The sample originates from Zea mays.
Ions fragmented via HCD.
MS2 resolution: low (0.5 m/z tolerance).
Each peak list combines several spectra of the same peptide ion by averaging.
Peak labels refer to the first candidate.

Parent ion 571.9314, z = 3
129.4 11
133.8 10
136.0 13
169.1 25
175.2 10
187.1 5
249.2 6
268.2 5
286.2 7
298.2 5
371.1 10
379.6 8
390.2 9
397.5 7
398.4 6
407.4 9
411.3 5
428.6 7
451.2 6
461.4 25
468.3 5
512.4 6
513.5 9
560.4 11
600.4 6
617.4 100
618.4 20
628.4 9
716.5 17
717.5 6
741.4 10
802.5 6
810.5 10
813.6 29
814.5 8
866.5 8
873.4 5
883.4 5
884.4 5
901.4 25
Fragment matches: y1 +R 175.2, y3 +SQ 390.2, y4 +A 461.4, y5 +V 560.4, y6 +G 617.4, y7 +V 716.5, y8 +P 813.6, y8^2 407.4, b3 +IC[+57.0215]H 411.3, b4 +T 512.4, b6 +NN[+0.9840] 741.4, b6^2 371.1, b7 +C[+57.0215] 901.4, b7^2 451.2, y2-17 286.2, y6-17 600.4, b7-18 883.4, b7-17 884.4, y6 iso1 618.4, y7 iso1 717.5, y8 iso1 814.5
ID: IC[+57.0215]HTNN[+0.9840]C[+57.0215]PVGVASQR, probability 60% / IC[+57.0215]HTN[+0.9840]NC[+57.0215]PVGVASQR, probability 40%
These differ only in where the modification sits.